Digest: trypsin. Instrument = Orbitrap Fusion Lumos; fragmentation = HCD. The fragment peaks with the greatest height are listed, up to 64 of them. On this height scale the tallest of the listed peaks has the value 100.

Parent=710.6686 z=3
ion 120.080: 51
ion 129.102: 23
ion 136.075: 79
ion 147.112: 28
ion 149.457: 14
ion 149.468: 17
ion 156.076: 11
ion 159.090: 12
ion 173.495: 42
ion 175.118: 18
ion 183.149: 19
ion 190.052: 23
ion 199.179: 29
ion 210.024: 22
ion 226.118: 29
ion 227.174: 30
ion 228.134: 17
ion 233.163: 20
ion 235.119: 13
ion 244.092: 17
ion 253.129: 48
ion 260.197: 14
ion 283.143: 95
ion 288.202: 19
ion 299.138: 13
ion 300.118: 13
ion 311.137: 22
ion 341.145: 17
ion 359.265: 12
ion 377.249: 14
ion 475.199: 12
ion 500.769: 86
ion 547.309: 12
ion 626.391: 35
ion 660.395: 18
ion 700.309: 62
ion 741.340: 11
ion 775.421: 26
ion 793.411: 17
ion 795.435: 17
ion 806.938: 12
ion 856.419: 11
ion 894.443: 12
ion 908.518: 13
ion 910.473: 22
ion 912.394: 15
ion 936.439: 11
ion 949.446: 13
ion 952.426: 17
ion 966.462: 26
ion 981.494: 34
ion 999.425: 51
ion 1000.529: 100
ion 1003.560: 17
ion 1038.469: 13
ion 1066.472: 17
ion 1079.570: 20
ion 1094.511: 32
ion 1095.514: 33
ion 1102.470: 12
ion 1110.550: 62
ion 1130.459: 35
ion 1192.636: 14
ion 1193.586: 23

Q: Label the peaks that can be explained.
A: 147.112 (y1 +K), 260.197 (y2 +L), 547.309 (y5 +SEA), 660.395 (y6 +L), 775.421 (y7 +D), 1000.529 (y9 +PQ), 500.769 (y9++), 190.052 (b1 +(+42.01)-M(+15.99)), 475.199 (b3 +ER), 700.309 (b5 +PQ), 912.394 (b7 +PD), 999.425 (b8 +S), 1130.459 (b9 +M), 129.102 (y1-H2O), 1102.470 (a9), 300.118 (internal-PDS), 341.145 (internal-QPD)

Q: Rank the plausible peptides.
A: (+42.01)-M(+15.99)ERPQPDSMPQDLSEALK 99%